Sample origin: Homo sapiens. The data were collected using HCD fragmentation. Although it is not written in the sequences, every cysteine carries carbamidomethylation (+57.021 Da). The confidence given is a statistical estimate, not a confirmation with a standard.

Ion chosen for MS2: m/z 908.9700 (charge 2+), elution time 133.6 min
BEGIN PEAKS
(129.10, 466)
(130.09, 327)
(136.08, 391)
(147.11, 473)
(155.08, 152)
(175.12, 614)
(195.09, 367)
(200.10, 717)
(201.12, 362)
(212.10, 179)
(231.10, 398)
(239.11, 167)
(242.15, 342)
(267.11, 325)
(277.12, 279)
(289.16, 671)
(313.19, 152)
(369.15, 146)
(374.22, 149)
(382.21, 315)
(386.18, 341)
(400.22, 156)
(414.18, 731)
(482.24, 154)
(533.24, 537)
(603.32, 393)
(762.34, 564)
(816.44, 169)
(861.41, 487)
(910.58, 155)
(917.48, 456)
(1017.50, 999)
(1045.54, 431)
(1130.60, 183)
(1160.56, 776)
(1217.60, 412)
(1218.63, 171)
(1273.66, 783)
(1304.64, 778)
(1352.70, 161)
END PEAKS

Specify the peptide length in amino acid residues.
Length: 18 residues.

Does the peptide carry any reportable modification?
No reportable modification.

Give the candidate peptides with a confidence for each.
AQLSISSIGVVGTAEDNR - 90%

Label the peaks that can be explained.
[(175.12, "y1"), (200.10, "b2"), (201.12, "internal LS"), (242.15, "internal QL"), (289.16, "y2"), (313.19, "b3"), (382.21, "b4-H2O"), (386.18, "y3-H2O"), (400.22, "b4"), (533.24, "y4"), (762.34, "y7"), (861.41, "y8"), (1017.50, "y10"), (1130.60, "y11"), (1217.60, "y12"), (1304.64, "y13")]